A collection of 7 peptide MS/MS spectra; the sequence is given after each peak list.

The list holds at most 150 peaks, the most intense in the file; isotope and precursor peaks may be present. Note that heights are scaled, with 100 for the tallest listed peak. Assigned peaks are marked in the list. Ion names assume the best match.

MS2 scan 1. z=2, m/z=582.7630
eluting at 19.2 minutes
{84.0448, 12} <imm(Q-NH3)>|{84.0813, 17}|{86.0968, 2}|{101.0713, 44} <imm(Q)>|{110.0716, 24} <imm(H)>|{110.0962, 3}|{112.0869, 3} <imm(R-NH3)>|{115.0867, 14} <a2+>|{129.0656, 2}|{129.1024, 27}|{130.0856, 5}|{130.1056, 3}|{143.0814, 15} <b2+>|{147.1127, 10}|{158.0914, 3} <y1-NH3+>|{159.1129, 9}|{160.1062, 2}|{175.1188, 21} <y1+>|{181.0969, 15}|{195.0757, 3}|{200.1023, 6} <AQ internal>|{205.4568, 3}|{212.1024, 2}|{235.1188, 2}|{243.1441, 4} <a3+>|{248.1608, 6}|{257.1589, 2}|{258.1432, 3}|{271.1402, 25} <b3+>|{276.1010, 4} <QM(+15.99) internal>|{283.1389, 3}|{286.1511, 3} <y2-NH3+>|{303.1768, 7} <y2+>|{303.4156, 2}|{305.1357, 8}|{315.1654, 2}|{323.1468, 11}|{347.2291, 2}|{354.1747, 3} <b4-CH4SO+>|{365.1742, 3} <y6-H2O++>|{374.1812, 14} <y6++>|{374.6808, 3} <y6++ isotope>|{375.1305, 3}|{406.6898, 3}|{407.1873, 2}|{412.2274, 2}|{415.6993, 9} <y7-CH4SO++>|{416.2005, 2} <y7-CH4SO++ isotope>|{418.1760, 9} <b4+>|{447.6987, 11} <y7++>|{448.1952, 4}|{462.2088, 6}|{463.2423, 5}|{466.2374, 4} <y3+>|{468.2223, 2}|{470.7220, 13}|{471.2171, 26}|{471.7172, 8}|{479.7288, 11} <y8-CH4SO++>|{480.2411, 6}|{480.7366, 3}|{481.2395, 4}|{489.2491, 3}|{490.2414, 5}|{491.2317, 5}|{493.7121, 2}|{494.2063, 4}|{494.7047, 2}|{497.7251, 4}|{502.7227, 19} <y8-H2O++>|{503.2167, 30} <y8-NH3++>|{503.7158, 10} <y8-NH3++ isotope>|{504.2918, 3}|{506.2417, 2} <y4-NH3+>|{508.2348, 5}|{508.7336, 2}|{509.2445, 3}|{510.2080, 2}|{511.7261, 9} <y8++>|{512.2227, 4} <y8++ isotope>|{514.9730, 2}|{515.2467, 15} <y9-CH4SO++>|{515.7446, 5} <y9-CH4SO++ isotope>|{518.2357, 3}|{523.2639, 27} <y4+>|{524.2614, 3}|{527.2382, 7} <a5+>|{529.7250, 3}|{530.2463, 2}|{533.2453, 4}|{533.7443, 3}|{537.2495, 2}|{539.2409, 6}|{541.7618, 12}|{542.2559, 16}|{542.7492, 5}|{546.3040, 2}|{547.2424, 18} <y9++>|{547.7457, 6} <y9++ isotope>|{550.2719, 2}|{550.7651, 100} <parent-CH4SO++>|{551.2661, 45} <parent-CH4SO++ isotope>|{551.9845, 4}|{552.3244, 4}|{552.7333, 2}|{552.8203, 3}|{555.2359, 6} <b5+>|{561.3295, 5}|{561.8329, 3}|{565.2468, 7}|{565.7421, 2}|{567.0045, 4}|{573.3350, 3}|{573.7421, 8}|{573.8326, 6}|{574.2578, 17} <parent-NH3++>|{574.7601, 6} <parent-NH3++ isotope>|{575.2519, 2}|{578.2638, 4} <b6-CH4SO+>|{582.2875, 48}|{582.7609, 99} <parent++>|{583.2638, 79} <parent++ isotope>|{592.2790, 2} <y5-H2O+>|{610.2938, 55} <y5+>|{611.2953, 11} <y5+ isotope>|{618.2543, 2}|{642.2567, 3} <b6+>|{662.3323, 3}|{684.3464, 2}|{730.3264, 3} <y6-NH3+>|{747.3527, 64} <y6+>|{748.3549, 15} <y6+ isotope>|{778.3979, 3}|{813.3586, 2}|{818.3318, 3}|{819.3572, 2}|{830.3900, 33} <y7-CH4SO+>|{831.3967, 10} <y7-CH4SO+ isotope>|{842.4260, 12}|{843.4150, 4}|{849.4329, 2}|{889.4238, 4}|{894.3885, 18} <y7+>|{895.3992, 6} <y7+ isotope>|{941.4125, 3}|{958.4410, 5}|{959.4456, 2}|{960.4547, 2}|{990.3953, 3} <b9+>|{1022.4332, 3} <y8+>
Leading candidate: AAQM(+15.99)HSGYQR
Certainty: very high
Modifications: oxidation on M4
Calculated monoisotopic mass: 1163.5142 Da
Cleavages seen: 9 of 9

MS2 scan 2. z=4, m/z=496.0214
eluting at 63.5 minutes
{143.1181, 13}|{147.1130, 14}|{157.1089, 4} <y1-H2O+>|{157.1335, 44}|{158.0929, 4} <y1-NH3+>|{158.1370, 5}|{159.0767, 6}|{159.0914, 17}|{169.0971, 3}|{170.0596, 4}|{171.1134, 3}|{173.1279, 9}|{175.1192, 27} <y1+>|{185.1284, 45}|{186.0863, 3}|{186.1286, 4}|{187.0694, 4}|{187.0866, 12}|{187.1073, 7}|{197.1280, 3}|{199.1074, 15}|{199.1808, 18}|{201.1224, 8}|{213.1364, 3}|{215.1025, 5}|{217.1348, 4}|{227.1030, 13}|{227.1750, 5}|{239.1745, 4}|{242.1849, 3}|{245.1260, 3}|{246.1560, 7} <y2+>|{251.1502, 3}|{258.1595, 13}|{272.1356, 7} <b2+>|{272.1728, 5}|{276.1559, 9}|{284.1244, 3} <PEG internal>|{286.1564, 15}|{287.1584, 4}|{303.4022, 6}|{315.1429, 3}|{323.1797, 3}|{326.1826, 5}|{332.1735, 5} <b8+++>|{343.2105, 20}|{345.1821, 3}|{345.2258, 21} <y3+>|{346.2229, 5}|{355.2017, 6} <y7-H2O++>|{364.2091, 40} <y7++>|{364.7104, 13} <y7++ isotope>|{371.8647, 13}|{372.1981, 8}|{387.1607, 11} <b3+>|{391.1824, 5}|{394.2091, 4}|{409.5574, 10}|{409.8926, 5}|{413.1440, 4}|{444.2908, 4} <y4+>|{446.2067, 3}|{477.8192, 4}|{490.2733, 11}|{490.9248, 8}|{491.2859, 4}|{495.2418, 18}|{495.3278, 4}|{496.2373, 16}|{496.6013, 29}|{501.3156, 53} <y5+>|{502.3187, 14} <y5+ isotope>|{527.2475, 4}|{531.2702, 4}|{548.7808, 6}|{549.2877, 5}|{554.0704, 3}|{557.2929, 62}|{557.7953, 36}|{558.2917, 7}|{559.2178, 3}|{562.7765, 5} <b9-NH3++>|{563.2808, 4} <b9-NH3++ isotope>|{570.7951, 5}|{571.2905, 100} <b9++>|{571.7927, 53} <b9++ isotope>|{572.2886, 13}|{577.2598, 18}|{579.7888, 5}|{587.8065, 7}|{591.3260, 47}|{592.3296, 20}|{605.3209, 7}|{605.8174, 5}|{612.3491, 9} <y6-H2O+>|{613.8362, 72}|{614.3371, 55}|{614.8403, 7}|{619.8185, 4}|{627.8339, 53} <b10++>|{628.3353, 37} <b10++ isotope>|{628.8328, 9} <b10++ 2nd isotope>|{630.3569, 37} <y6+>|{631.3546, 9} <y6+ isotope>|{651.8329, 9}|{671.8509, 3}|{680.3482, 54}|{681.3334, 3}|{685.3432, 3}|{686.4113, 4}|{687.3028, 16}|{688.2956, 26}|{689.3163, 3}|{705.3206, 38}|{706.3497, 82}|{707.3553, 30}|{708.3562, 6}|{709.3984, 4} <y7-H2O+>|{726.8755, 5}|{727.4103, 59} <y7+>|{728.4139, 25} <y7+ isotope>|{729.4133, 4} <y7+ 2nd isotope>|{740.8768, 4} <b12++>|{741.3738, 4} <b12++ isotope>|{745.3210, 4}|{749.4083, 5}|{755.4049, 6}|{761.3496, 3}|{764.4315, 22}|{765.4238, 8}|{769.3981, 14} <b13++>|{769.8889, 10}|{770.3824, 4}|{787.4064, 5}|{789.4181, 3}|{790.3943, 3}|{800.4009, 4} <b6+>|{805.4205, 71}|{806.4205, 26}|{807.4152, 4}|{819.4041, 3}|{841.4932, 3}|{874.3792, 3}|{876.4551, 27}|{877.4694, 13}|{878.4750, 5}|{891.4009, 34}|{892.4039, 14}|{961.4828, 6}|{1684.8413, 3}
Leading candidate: RDDKERPPFIPEGVVAR
Certainty: very high
Modifications: none
Calculated monoisotopic mass: 1980.0541 Da
Cleavages seen: 12 of 16

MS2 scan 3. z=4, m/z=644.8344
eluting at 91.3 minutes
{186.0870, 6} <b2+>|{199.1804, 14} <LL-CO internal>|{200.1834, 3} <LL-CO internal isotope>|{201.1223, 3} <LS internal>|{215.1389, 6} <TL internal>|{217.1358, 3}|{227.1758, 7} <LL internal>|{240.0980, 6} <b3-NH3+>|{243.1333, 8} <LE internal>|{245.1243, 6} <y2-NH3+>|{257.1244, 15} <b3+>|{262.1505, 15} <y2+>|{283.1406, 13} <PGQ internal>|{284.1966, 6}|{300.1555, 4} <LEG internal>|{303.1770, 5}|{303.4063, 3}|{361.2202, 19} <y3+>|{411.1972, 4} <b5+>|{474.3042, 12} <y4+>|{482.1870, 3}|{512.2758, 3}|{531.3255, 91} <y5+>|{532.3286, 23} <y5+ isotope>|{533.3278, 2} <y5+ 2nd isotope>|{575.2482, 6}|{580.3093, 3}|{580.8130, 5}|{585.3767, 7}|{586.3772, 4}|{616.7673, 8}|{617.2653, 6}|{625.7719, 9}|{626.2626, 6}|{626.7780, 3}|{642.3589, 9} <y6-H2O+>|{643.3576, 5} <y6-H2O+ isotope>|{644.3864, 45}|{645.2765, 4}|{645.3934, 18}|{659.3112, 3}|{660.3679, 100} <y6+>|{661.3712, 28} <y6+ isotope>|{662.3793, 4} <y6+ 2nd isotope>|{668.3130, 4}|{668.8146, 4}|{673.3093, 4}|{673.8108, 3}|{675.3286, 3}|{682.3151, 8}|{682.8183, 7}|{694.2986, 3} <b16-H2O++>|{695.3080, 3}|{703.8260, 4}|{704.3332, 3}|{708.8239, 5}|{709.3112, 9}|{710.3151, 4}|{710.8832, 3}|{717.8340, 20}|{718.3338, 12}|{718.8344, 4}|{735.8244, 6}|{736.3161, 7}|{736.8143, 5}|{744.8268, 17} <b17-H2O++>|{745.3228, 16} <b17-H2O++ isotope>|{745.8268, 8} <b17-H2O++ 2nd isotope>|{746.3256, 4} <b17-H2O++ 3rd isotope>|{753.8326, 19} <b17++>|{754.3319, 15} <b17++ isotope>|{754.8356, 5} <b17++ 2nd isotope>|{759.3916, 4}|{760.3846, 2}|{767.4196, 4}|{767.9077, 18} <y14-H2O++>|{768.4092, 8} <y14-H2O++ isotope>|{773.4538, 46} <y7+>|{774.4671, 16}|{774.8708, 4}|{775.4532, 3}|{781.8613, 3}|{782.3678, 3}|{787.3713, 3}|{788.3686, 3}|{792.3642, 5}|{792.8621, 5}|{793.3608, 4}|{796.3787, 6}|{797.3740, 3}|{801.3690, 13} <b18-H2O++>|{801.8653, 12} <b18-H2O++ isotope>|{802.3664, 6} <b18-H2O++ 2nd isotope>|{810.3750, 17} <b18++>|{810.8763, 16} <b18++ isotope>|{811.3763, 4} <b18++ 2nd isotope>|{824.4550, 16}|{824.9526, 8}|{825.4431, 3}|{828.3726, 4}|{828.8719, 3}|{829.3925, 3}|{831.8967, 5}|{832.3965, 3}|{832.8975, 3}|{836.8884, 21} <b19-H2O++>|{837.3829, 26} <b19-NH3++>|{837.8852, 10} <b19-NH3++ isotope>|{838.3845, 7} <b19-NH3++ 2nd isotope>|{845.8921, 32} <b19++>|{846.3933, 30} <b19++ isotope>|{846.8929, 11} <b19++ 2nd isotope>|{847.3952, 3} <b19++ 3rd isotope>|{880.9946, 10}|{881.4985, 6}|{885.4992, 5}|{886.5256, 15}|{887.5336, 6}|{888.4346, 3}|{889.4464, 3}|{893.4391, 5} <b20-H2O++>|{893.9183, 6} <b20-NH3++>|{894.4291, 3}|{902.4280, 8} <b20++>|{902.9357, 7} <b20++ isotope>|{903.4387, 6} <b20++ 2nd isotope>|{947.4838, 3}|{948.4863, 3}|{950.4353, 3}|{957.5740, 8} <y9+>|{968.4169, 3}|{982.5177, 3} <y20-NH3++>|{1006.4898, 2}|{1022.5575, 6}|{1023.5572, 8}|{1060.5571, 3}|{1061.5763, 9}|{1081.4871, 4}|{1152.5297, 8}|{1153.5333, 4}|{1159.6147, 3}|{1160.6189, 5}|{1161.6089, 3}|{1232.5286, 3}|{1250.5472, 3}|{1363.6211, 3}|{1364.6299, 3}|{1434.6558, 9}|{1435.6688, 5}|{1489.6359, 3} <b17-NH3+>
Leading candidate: QGAPGQGGGGGLSHEDTLALLEGLVSR
Certainty: very high
Modifications: none
Calculated monoisotopic mass: 2575.2990 Da
Cleavages seen: 12 of 26

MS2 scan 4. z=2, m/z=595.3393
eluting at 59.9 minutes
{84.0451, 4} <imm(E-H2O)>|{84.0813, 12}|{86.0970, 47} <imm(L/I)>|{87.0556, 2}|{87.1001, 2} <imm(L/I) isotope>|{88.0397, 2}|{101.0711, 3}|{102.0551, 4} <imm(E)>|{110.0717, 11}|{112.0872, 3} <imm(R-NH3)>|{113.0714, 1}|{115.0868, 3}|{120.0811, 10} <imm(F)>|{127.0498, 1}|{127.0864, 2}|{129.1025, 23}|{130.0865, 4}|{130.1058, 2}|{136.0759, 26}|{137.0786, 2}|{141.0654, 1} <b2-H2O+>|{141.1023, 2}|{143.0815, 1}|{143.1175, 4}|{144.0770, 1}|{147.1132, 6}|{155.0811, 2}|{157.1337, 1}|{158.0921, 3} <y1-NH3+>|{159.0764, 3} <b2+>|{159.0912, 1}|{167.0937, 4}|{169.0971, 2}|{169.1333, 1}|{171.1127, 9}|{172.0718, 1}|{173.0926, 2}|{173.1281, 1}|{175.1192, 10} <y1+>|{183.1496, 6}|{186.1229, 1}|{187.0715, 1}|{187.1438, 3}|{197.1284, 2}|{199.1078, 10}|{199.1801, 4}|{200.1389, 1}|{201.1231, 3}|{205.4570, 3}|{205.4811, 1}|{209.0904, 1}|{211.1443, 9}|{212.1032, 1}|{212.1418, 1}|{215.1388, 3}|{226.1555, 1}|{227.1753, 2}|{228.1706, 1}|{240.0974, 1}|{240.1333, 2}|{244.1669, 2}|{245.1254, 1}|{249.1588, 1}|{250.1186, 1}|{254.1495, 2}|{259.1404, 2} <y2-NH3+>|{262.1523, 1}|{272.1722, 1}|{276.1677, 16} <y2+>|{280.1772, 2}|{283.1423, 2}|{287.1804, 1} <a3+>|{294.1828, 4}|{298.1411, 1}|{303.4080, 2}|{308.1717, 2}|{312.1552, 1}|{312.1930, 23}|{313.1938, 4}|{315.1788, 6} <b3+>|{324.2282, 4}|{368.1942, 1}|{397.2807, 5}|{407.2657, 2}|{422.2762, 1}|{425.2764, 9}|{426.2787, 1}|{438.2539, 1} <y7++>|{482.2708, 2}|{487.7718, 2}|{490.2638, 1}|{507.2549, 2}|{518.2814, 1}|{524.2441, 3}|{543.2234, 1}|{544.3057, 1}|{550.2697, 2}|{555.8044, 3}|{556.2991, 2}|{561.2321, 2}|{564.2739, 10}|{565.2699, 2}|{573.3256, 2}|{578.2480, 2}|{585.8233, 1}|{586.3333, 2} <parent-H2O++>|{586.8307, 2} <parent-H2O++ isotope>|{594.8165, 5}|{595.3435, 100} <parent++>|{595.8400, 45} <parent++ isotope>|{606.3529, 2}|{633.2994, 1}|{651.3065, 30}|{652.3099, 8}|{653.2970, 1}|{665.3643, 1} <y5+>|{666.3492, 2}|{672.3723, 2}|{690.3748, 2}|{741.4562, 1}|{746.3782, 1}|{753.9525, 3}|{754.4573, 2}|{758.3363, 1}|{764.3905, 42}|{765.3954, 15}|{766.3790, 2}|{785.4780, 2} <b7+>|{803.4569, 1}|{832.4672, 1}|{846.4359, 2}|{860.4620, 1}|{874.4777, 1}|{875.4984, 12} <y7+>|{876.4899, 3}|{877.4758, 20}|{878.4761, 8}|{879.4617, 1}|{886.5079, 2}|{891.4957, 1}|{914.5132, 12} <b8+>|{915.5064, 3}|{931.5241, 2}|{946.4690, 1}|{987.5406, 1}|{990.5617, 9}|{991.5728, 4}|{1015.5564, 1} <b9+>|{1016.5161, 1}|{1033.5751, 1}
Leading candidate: GTRPLFLETR
Certainty: very high
Modifications: none
Calculated monoisotopic mass: 1188.6615 Da
Cleavages seen: 6 of 9

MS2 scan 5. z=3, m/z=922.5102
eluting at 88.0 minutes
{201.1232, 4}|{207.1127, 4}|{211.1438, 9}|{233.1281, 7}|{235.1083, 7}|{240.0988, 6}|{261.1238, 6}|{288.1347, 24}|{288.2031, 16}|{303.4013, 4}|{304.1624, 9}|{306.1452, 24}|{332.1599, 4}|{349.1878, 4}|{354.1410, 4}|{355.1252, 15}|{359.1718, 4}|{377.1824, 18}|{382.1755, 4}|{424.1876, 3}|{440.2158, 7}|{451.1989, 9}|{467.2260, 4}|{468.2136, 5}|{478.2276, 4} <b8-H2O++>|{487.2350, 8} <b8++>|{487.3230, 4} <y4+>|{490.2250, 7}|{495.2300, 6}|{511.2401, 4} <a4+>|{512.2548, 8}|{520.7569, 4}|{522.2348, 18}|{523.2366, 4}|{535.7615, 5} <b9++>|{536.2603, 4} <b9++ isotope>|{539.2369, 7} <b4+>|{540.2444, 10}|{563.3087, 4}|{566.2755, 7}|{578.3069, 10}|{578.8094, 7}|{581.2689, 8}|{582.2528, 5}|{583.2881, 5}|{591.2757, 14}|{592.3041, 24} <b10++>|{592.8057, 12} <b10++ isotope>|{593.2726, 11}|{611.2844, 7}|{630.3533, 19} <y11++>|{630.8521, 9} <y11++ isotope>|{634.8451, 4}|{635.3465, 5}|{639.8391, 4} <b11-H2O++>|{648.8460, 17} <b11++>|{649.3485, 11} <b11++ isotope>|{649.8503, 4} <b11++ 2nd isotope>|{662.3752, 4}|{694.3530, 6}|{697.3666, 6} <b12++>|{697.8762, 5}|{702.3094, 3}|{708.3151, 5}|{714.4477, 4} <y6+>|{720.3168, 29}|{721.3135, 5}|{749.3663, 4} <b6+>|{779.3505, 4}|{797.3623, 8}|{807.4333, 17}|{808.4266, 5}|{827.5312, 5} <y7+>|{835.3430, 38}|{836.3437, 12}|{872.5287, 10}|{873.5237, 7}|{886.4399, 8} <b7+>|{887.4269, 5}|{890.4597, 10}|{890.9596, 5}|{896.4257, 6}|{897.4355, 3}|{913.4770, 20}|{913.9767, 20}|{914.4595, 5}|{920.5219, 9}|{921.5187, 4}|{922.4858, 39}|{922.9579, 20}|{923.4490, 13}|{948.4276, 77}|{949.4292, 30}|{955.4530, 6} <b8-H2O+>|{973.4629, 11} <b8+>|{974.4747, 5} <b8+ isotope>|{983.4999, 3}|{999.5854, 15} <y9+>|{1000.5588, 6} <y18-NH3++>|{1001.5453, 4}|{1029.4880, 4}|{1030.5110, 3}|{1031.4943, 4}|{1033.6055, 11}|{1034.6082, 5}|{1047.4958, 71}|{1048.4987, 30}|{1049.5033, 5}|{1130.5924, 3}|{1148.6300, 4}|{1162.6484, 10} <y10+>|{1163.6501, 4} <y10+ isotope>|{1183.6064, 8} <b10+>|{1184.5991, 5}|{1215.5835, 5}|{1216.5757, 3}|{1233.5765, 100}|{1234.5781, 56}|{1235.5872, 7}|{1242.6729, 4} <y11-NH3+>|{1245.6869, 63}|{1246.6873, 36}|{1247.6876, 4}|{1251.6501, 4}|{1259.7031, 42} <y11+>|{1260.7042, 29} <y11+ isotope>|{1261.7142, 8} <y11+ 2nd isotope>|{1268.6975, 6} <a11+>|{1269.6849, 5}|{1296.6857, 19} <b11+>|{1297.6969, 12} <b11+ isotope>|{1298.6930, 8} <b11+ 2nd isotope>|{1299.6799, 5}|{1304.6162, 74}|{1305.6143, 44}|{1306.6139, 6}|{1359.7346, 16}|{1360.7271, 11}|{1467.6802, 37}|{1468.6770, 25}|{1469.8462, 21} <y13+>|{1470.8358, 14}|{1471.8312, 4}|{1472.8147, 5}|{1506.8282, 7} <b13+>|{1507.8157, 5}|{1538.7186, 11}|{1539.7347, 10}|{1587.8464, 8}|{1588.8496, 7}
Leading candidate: YTHHPLHSPLLPLPYGDINLNLLK
Certainty: very high
Modifications: none
Calculated monoisotopic mass: 2764.5065 Da
Cleavages seen: 14 of 23

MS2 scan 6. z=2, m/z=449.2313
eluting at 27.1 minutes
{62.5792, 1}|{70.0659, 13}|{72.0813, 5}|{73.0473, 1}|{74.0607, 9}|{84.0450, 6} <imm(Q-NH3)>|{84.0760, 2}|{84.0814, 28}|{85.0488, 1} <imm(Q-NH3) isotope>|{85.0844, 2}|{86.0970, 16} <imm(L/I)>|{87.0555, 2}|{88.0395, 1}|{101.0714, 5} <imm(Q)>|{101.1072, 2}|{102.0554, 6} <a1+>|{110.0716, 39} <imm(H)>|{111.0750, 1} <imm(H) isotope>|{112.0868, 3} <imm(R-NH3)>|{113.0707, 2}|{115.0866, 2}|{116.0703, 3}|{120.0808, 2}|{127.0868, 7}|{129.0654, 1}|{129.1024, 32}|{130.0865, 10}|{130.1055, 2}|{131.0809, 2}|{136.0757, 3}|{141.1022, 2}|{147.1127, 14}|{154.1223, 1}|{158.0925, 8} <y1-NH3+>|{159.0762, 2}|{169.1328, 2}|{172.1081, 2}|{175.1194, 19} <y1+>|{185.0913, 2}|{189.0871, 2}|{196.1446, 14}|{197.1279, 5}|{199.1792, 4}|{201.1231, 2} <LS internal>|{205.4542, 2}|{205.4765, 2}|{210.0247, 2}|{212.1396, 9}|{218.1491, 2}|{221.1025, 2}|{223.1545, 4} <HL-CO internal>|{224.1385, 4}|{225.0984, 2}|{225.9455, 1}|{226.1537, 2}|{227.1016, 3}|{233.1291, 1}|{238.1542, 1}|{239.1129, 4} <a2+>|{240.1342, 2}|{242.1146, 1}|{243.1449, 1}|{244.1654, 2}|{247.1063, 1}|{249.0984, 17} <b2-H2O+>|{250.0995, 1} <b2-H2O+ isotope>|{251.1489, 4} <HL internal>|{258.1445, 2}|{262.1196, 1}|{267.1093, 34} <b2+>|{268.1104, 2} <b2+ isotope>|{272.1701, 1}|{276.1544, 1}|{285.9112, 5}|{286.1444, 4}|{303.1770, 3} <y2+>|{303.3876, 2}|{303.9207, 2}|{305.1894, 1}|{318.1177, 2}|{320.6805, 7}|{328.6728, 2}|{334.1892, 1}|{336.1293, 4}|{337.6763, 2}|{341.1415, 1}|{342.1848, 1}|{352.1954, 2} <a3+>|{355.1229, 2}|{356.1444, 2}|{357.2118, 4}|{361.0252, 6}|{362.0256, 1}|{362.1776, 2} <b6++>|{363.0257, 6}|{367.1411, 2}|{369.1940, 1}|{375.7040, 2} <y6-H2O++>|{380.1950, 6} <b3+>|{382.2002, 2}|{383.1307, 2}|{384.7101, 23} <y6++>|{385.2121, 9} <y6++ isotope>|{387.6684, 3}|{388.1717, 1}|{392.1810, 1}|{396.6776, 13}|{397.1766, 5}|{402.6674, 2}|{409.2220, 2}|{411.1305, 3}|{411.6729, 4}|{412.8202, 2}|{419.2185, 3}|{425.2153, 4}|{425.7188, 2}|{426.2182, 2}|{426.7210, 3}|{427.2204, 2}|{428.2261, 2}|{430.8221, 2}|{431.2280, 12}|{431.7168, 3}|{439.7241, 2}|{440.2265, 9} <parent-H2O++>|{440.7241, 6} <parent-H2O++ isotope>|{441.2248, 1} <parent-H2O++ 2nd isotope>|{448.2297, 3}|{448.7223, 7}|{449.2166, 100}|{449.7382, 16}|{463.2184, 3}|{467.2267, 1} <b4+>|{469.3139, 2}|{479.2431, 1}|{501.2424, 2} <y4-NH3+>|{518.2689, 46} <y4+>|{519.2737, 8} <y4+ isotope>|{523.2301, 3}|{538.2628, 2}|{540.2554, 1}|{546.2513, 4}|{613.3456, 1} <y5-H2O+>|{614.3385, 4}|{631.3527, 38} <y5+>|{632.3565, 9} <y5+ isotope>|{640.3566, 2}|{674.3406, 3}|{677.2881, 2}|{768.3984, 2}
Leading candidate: (+42.01)-SHLSQQR
Certainty: very high
Modifications: acetylation on the N-terminus
Calculated monoisotopic mass: 896.4464 Da
Cleavages seen: 6 of 6

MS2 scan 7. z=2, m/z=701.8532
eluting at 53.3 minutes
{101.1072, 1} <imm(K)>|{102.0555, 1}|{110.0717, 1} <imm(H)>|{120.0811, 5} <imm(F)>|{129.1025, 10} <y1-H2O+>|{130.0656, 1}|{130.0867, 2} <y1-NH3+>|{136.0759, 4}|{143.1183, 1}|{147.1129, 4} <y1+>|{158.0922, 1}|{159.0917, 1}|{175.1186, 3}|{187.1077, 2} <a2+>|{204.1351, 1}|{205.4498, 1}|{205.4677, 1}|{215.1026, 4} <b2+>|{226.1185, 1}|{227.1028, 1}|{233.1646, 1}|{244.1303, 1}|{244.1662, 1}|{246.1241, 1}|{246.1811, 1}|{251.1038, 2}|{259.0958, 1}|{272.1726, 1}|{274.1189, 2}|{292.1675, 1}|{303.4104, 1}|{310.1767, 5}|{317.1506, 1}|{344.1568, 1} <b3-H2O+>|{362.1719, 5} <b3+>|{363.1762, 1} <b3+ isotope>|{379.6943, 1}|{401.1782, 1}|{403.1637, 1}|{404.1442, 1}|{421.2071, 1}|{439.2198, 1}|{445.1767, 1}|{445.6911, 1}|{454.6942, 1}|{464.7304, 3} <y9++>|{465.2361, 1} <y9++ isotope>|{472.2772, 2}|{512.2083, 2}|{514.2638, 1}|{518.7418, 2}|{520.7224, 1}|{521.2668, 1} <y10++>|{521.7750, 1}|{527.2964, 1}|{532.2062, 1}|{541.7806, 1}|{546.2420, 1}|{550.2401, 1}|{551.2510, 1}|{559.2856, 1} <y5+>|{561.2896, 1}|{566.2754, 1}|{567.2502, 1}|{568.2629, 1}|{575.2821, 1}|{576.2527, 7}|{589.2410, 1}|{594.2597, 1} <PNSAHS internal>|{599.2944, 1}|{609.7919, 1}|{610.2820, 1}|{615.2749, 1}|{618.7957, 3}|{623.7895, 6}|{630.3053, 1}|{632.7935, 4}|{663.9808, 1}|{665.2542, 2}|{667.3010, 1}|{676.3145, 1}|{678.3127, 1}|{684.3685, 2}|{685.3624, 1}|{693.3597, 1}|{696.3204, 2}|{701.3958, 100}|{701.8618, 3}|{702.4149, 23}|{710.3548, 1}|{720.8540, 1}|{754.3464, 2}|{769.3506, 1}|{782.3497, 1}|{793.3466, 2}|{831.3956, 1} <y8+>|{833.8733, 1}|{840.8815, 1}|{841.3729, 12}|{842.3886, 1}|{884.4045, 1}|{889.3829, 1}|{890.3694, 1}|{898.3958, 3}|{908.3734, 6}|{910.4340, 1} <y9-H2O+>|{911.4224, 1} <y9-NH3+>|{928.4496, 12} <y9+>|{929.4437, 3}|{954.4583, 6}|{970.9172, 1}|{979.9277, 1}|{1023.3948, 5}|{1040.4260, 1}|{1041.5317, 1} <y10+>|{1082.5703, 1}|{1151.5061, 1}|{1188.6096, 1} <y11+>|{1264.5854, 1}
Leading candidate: DVFLPNSAHSTSK
Certainty: very high
Modifications: none
Calculated monoisotopic mass: 1401.6888 Da
Cleavages seen: 6 of 12

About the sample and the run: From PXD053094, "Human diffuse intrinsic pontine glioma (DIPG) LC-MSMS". Organism: Homo sapiens. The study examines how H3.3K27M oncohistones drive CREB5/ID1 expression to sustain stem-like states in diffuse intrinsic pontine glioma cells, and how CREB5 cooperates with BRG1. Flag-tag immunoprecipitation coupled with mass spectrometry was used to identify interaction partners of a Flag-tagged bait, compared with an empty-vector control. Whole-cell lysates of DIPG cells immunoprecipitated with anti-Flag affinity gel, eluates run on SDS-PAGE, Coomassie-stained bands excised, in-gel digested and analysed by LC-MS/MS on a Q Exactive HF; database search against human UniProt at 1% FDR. The sample: material: anti-Flag immunoprecipitate from whole-cell lysate; extract: Flag affinity pull-down, SDS-PAGE gel bands. The proteins underwent trypsin digestion. How were the spectra acquired? On Q Exactive HF, using HCD.